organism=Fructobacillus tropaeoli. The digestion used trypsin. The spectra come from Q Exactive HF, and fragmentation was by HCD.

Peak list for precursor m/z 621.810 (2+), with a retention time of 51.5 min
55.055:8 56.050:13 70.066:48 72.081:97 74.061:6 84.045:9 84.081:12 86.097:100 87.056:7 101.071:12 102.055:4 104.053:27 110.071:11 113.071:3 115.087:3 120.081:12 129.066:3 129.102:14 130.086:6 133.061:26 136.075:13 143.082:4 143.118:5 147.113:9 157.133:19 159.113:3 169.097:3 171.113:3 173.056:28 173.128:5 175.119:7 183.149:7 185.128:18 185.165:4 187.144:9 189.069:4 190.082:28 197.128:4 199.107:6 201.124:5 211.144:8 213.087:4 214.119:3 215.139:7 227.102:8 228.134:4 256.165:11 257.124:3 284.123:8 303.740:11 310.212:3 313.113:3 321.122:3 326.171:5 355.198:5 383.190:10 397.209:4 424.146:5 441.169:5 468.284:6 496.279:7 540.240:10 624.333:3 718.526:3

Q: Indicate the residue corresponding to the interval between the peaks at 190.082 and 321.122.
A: Gap of 131.040 observed, consistent with residue mass 131.040 for methionine (M).

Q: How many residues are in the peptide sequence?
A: 13 residues long.

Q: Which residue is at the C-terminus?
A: It is asparagine (N).

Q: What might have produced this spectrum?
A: IPDAVLGAQGMGN
ID confidence: 99%

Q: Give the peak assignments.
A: 86.097 imm. L/I; 72.081 imm. V; 70.066 imm. P; 173.056 y2-NH3; 190.082 y2; 104.053 imm. M; 133.061 y1; 101.071 imm. Q; 383.190 internal PDAV; 84.045 imm. Q-NH3; 211.144 b2; 284.123 internal PDA; 496.279 b5; 87.056 imm. N; 183.149 a2; 468.284 a5; 326.171 b3; 143.118 internal AV-CO; 397.209 b4; 189.069 internal GM; 213.087 internal PD; 129.066 internal GA; 171.113 internal AV; 257.124 internal GAQ; 321.122 y3